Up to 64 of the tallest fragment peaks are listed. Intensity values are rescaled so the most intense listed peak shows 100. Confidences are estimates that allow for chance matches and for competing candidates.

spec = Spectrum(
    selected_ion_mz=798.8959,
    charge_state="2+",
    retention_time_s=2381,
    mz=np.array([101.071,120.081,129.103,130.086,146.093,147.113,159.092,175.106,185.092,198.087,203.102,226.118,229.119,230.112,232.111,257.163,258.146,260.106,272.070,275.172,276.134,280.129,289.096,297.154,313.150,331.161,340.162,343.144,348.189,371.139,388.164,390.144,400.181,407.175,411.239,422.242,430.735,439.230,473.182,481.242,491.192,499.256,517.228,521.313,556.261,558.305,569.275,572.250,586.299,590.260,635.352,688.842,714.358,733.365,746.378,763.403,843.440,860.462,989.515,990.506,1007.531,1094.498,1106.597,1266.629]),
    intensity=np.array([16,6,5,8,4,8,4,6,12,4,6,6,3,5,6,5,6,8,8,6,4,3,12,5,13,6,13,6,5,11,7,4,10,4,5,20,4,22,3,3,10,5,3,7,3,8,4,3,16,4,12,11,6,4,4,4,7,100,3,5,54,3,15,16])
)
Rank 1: TTQC[+57.0215]VFPQNVFQK
Certainty: near certain
Close rivals: none found
Mods: carbamidomethylation on C4
Calculated monoisotopic mass: 1595.7766 Da
Mass error: +0.4 ppm
Backbone bonds with an ion: 11 of 12
Interpreted peaks:
- 147.113: y1
- 275.172: y2
- 422.242: y3
- 521.313: y4
- 635.352: y5
- 763.403: y6
- 860.462: y7
- 430.735: y7++
- 1007.531: y8
- 1106.597: y9
- 1266.629: y10
- 203.102: b2
- 331.161: b3
- 491.192: b4
- 590.260: b5
- 129.103: y1-H2O
- 130.086: y1-NH3
- 257.163: y2-H2O
- 258.146: y2-NH3
- 746.378: y6-NH3
- 843.440: y7-NH3
- 990.506: y8-NH3
- 185.092: b2-H2O
- 313.150: b3-H2O
- 473.182: b4-H2O
- 572.250: b5-H2O
- 175.106: a2
- 226.118: internal-PQ
- 230.112: internal-TQ
- 232.111: internal-C[+57.0215]V-CO
- 260.106: internal-C[+57.0215]V
- 276.134: internal-FQ
- 289.096: internal-QC[+57.0215]
- 340.162: internal-PQN
- 388.164: internal-QC[+57.0215]V
- 390.144: internal-TQC[+57.0215]
- 407.175: internal-C[+57.0215]VF
- 439.230: internal-PQNV
- 586.299: internal-PQNVF
- 714.358: internal-PQNVFQ
- 101.071: imm Q
- 120.081: imm F

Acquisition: Experimental condition: run type: standard. Method used for fragmentation: HCD. Material: synthetic peptides.